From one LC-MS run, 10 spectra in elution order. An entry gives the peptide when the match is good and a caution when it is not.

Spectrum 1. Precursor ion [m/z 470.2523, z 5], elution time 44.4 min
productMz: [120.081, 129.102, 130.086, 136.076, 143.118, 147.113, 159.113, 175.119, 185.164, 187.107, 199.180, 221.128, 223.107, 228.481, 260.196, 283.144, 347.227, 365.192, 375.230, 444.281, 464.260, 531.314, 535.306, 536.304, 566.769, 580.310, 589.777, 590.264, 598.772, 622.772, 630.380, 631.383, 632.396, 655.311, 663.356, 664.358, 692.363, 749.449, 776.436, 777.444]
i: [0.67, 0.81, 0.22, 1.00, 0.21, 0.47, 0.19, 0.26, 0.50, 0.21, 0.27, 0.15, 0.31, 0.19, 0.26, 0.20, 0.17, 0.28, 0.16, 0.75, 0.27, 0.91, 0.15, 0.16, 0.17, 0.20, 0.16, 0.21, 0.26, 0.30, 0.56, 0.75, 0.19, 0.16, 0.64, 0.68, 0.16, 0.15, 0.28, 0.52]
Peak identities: y1 at 147.113; y2 at 260.196; b5 at 535.306; b7 at 663.356; b8 at 776.436; y1-17 at 130.086; y5-18 at 531.314; a2 at 129.102; Y immonium at 136.076
Possible peptides:
#1 VGQHLGALDYLLPEEYTSTLK [0.90]
Monoisotopic mass: 2346.2107 Da
Share of listed intensity explained: 33%
Backbone bonds with an ion: 5 of 20
Likely co-fragmented peptide: LNHVAAGLVSPSLK [z=3] - y3 at 347.227; b3 at 365.192; y4 at 444.281; b4 at 464.260; y6 at 630.380

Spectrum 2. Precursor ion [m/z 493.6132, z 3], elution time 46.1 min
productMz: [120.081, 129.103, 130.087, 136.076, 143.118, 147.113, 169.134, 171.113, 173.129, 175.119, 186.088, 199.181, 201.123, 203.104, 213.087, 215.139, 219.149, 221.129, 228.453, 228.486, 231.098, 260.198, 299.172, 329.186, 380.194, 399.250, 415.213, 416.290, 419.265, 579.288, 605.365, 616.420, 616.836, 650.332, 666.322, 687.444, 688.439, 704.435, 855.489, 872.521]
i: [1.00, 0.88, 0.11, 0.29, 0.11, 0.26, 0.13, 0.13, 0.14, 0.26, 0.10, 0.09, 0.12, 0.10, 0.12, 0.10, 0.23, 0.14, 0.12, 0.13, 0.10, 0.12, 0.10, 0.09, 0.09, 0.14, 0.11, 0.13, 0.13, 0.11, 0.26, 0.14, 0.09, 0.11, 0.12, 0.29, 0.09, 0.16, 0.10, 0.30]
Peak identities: y1 at 147.113; y4 at 419.265; y6 at 605.365; y7 at 704.435; y1-18 at 129.103; y1-17 at 130.087; a2 at 219.149; int(ANL) at 299.172; F immonium at 120.081
Possible peptides:
#1 VFTEANLVSVGSKK [0.90]
Monoisotopic mass: 1477.8140 Da
Share of listed intensity explained: 43%
Backbone bonds with an ion: 4 of 13

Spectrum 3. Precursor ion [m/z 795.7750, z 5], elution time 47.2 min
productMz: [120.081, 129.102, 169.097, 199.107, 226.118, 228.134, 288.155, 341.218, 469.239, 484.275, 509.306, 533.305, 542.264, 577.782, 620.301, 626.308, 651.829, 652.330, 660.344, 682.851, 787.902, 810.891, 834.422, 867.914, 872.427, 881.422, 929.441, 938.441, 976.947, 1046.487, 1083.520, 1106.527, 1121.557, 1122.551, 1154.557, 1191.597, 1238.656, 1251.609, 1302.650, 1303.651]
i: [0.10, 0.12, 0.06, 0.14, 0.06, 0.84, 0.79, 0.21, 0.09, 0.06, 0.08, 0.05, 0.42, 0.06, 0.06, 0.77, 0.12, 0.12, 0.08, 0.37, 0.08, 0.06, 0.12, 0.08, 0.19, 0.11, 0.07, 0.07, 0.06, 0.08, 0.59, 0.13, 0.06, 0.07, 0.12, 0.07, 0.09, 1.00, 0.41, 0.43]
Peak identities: y4 at 533.305; y7 at 834.422; y10 at 1191.597; y14^2 at 810.891; y15^2 at 867.914; y17^2 at 976.947; b17^2 at 938.441; y1-18 at 129.102; b17-18^2 at 929.441; b19-18^2 at 1046.487; F immonium at 120.081
Possible peptides:
#1 RIPTEHSVLESHESEGSFSMNSNDITQQSVDTREK [0.60]
Likely co-fragmented peptide: INLPAPNPDHVGGYK [z=2] - b2 at 228.134; b3 at 341.218; b5 at 509.306; y6 at 660.344; y8 at 872.427; y10 at 1083.520; y11 at 1154.557; y12 at 1251.609

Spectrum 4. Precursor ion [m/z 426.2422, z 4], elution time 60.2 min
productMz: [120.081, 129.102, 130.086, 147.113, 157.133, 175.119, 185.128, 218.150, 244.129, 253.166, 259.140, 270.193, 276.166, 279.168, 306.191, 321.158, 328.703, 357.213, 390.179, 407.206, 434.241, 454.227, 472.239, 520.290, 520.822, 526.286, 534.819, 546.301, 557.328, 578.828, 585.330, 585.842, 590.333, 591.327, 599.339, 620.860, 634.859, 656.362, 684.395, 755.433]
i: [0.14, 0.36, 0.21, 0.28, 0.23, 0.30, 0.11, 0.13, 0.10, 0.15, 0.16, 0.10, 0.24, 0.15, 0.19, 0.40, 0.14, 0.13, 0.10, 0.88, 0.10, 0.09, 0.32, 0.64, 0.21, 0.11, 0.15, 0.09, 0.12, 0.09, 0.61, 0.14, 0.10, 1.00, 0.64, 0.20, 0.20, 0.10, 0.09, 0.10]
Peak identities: y1 at 147.113; y2 at 218.150; y3 at 321.158; y4 at 434.241; y11^2 at 578.828; b2 at 270.193; b4 at 546.301; b9^2 at 534.819; b10^2 at 599.339; b11^2 at 634.859; y1-18 at 129.102; y1-17 at 130.086; b2-17 at 253.166; b10-18^2 at 590.333; F immonium at 120.081
Possible peptides:
#1 LRFEPVRGLEAICAK [0.99]
Monoisotopic mass: 1700.9396 Da
Share of listed intensity explained: 33%
Backbone bonds with an ion: 8 of 14
Likely co-fragmented peptide: LDKDIVALMTR [z=3] - y1 at 175.119; y2 at 276.166; b3 at 357.213; y3 at 407.206; b4 at 472.239; y4 at 520.290; y5 at 591.327; b6 at 684.395; b7 at 755.433

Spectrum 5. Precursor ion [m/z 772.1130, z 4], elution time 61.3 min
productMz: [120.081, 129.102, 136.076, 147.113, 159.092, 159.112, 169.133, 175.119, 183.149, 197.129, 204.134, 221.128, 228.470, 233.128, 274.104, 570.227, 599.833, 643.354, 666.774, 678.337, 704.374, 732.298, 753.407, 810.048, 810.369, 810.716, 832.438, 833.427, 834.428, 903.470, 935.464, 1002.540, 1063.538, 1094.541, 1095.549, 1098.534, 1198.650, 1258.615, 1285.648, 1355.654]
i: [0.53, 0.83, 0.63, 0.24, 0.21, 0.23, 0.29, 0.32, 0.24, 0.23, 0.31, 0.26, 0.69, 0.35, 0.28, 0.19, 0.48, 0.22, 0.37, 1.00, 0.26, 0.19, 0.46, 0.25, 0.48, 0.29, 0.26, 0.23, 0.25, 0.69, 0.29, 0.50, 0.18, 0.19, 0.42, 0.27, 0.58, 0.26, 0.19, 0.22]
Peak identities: y1 at 147.113; y2 at 204.134; y3^2 at 159.112; y6 at 704.374; y7 at 832.438; y8 at 903.470; y9 at 1002.540; y11 at 1198.650; y11^2 at 599.833; y12^2 at 643.354; y1-18 at 129.102; b4-18^2 at 221.128; F immonium at 120.081; Y immonium at 136.076
Possible peptides:
#1 SKDKNQCCPICNMTFSSPVVAQSHYLGK [0.90]
Monoisotopic mass: 3084.4290 Da
Share of listed intensity explained: 42%
Backbone bonds with an ion: 9 of 27

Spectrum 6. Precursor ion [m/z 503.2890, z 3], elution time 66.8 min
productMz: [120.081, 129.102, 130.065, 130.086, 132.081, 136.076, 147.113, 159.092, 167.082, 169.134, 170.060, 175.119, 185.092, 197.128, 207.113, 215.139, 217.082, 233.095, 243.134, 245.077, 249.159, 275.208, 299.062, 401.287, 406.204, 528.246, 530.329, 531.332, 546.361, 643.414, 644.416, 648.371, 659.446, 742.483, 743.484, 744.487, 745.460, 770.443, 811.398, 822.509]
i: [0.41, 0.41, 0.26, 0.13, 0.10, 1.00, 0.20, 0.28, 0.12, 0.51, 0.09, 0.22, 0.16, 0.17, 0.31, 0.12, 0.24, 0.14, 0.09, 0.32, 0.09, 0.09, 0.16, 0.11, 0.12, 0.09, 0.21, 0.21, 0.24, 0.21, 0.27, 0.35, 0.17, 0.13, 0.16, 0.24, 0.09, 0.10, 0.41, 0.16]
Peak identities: y1 at 147.113; y2 at 275.208; y5 at 546.361; y6 at 659.446; y7 at 822.509; y1-18 at 129.102; y1-17 at 130.086; Y immonium at 136.076; W immonium at 159.092
Possible peptides:
#1 WTDGLLYLGTIKK [0.90]
Monoisotopic mass: 1506.8446 Da
Share of listed intensity explained: 30%
Backbone bonds with an ion: 5 of 12

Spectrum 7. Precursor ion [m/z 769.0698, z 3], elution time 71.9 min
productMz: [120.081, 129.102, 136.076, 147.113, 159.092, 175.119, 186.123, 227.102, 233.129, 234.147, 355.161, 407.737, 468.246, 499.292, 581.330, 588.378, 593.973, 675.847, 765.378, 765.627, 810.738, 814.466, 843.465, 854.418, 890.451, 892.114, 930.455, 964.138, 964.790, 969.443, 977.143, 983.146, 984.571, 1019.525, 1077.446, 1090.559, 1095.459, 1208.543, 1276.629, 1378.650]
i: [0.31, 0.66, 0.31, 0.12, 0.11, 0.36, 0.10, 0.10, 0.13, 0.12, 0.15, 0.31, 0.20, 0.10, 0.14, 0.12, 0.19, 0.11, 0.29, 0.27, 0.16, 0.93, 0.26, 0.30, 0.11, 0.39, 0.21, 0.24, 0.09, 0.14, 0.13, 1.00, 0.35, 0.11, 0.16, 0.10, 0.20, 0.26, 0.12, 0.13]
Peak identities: y1 at 147.113; y2 at 234.147; y8 at 814.466; y8^2 at 407.737; y10 at 984.571; b10 at 1095.459; b11 at 1208.543; b13 at 1378.650; y1-18 at 129.102; b10-18 at 1077.446; int(PEGA) at 355.161; int(PEGAL) at 468.246; int(PEGALI) at 581.330; F immonium at 120.081
Possible peptides:
#1 KEFETSNGDSLLGLPEGALISK [0.90]
Monoisotopic mass: 2304.1849 Da
Share of listed intensity explained: 42%
Backbone bonds with an ion: 7 of 21

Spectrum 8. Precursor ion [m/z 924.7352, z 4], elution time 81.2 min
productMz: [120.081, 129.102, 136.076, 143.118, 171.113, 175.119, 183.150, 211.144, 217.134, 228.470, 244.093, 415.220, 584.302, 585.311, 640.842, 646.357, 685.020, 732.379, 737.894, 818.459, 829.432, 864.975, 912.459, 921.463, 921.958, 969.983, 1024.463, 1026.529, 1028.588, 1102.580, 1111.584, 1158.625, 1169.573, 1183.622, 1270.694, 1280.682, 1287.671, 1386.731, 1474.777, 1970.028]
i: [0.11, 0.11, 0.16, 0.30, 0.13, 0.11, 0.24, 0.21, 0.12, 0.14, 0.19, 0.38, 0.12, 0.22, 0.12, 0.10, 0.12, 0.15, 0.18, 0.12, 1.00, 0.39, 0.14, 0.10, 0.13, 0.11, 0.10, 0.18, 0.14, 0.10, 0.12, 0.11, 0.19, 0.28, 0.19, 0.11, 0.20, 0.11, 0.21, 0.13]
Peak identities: y1 at 175.119; y5 at 585.311; y6 at 732.379; y7 at 829.432; y7^2 at 415.220; y11 at 1183.622; y12 at 1280.682; y12^2 at 640.842; y14 at 1474.777; y14^2 at 737.894; b2 at 171.113; b20^2 at 1111.584; b20-18^2 at 1102.580; a2 at 143.118; int(PI-28) at 183.150; int(PI) at 211.144; F immonium at 120.081; Y immonium at 136.076
Possible peptides:
#1 AVPIPPHPIYIPPSMMEHTLPPPPSGLPFNAQPR [0.60]

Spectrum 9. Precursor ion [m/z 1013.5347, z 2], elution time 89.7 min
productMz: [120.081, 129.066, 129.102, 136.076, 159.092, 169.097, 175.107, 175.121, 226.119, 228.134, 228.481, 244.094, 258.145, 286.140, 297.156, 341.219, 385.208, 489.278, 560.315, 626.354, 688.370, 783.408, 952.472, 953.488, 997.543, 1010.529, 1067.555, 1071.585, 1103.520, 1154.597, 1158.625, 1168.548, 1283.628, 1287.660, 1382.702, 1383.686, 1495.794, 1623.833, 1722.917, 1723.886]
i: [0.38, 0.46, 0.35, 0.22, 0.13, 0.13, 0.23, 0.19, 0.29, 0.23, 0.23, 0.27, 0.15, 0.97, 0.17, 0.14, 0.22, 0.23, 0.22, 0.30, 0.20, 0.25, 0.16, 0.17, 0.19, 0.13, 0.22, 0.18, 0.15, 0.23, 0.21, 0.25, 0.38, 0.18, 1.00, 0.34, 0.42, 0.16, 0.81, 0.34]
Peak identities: y12 at 1287.660; b4 at 385.208; b6 at 626.354; y1-18 at 129.102; y13-18 at 1382.702; y13-17 at 1383.686; y14-18 at 1495.794; y15-18 at 1623.833
Possible peptides:
#1 SLSPQLLQQM(ox)PSKPEGAAK [0.60]
#2 SKSVSSGDLRPMGIALGGHR as its M+1 isotope [0.10]
More than one sequence is compatible with the scan.

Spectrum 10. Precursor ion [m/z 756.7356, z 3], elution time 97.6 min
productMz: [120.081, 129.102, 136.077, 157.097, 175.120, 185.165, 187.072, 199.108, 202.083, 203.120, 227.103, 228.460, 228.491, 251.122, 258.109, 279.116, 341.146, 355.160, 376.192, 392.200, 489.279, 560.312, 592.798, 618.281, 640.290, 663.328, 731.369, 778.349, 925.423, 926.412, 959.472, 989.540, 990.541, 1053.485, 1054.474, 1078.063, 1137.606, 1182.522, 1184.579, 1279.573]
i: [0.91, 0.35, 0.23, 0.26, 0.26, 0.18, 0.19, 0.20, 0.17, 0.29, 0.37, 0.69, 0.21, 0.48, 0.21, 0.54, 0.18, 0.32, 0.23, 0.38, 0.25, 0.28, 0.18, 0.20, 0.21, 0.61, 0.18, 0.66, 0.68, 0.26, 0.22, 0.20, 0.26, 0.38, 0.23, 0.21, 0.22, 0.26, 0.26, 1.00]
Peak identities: y1 at 175.120; y5 at 618.281; y6 at 731.369; y8 at 959.472; y10 at 1184.579; y10^2 at 592.798
Possible peptides:
#1 QLVEIILTACPQDLIQAEDR [0.90]
Monoisotopic mass: 2267.1831 Da
Share of listed intensity explained: 10%
Backbone bonds with an ion: 5 of 19
Likely co-fragmented peptide: FMLVLASNLPEQFDCAINSR [z=3] - b2 at 279.116; y3 at 376.192; b3 at 392.200; y4 at 489.279; y5 at 560.312; y7 at 778.349; y8 at 925.423; b9 at 989.540; y10 at 1182.522; y11 at 1279.573

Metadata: This sample is of Homo sapiens origin. Pull-down of endogenously NeonGreen-tagged DNA polymerase theta (Polθ) from nuclear extracts of HEK-293T knock-in cells to identify its binding partners, compared with the same beads incubated in extracts of untagged parental HEK cells. The study addresses how Polθ repairs DNA double-strand breaks in mitosis and interacts with homologous recombination proteins; three independent experiments were analysed. Experimental condition: strain: HEK-293T; material: nuclear extract; extract: mNeonGreen-Trap immunoprecipitation. Proteins were proteolysed with trypsin. Which instrument and fragmentation? Orbitrap Exploris 480 and HCD.